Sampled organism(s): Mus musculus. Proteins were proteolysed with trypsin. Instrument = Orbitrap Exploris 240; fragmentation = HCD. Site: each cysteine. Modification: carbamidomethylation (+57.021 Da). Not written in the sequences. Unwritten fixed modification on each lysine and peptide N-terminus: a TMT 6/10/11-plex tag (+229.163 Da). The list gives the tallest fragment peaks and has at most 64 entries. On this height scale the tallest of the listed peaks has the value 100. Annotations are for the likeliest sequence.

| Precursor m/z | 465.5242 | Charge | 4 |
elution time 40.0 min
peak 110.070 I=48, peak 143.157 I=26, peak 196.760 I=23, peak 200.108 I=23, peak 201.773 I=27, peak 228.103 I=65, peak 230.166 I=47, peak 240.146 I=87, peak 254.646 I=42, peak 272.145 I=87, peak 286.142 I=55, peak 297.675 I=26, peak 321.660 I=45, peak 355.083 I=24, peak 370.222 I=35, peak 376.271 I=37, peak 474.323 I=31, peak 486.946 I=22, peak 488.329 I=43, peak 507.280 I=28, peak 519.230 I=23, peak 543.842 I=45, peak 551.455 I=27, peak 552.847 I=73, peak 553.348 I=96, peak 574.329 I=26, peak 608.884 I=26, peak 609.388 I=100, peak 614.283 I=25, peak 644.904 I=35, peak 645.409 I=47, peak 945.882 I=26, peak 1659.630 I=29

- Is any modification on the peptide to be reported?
  Yes. On the peptide: oxidation on M1.

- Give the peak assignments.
  - 110.070: Imm-H
- 230.166: intact tag
- 286.142: b3^2
- 321.660: b4^2
- 370.222: b2-CH4SO
- 376.271: y1
- 488.329: y4^2
- 507.280: b3-CH4SO
- 543.842: y5-H2O^2
- 552.847: y5^2
- 553.348: y5^2 isotope
- 609.388: y6^2
- 644.904: y7^2
- 645.409: y7^2 isotope

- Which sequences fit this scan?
  M[+15.9949]GHALEEIKK - almost certain, 99%

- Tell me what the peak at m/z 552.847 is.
  The ion y5^2 accounts for m/z 552.847: the last 5 residues (EEIKK), charge 2+.

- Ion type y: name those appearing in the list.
  y1, y4, y5, y6 and y7.